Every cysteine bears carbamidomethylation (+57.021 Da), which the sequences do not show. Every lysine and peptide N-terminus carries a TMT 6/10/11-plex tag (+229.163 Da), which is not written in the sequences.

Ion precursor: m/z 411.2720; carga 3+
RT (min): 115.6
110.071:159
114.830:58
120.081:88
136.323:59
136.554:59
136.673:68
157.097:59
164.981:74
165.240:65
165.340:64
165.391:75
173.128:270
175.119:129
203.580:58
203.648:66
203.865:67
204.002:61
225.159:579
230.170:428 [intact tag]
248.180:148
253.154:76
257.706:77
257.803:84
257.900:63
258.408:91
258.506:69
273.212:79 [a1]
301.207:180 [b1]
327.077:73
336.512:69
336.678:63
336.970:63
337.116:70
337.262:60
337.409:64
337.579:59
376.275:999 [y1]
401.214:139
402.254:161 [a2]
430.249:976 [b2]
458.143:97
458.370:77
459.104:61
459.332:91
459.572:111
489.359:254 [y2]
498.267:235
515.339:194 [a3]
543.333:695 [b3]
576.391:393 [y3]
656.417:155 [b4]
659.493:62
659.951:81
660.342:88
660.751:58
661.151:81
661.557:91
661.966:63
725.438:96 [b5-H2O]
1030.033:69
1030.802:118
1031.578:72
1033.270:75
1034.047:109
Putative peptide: AELLSLK, 0.95
Modifications: only the fixed ones; Elemental formula: C51[13C]8H104N10[15N]2O15; Monoisotopic mass: 1230.7953 Da; Precursor mass error: -0.9 ppm; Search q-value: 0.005; Protein match: Nuclear factor interleukin-3-regulated protein (Nfil3, O08750); Observed mass: 1230.794 Da; Order not shown by the fragments: none

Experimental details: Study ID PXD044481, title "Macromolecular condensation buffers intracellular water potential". The sample was prepared from Mus musculus. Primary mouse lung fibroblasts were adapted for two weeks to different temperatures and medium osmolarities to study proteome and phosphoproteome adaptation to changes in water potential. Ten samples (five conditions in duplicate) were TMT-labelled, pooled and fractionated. The sample: material: primary lung fibroblasts; tmt channels: control, hypoosmotic, hyperosmotic, low temperature, high temperature (duplicates) mixed in one run. The peptides result from digestion with trypsin. Acquired on Q Exactive with HCD.